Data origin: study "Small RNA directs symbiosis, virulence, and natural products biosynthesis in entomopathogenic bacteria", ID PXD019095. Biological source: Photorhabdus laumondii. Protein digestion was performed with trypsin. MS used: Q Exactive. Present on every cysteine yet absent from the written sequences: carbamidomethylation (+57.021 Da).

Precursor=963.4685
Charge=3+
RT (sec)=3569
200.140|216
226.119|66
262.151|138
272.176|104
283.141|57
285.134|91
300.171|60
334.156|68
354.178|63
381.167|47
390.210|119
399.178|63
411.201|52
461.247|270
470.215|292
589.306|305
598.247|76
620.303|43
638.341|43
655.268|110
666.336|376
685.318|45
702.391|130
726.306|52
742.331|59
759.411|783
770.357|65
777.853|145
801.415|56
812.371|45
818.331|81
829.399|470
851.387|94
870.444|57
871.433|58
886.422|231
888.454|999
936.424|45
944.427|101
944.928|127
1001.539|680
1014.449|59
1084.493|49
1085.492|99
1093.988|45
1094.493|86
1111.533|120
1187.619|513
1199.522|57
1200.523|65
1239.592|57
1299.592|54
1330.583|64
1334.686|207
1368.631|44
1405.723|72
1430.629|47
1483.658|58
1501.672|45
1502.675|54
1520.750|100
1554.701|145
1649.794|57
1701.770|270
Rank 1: HFNAPVYGPQQEDAFWIEGLQAQSR, very strong, 99%
PTMs: none | Molecular formula: C131H186N36O39 | Precursor mass error: +5.5 ppm | Explained intensity: 87% | Backbone bonds with an ion: 20 of 24 | Organism: Photorhabdus laumondii
Ion assignments: internal-PQ (226.12), y(2) (262.15), internal-WI-CO (272.18), internal-NAP (283.14), b(2) (285.13), internal-WI (300.17), internal-FW (334.16), internal-PQQ (354.18), b(3)-H2O (381.17), y(3) (390.21), b(3) (399.18), internal-GPQQ (411.20), y(4) (461.25), b(4) (470.22), y(5) (589.31), internal-PQQED (598.25), b(11) 2+ (620.30), a(6) (638.34), b(6) (666.34), y(6) (702.39), b(13) 2+ (742.33), y(7) (759.41), b(14) 2+ (777.85), a(7) (801.42), b(7)-NH3 (812.37), b(7) (829.40), b(15) 2+ (851.39), y(8)-H2O (870.44), y(8)-NH3 (871.43), b(8) (886.42), y(8) (888.45), b(16) 2+ (944.43), b(16) 2+ 13C (944.93), y(9) (1001.54), b(19)-NH3 2+ (1085.49), b(10) (1111.53), y(10) (1187.62), b(11) (1239.59), y(11) (1334.69), b(12) (1368.63), y(12) (1405.72), b(13) (1483.66), y(13) (1520.75), b(14) (1554.70), y(14) (1649.79), b(15) (1701.77)